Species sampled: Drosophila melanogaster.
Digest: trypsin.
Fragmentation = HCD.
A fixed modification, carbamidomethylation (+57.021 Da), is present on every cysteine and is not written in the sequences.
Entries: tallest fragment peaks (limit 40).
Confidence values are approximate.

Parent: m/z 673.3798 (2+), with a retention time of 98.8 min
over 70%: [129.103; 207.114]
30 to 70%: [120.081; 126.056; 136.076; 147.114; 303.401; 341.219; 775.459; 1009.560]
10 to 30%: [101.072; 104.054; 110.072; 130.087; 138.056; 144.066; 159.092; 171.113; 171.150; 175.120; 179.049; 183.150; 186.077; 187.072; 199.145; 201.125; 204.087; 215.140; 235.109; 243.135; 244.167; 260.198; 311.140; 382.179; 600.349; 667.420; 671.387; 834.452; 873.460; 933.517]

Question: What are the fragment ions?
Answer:
ion	m/z
y1	175.120
y5	600.349
y6	671.387
y7	834.452
y8	933.517
b2	171.113
Imm-Q	101.072
Imm-Y	136.076

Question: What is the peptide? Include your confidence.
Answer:
1. AVIEVYAPSLQR - very high, 99%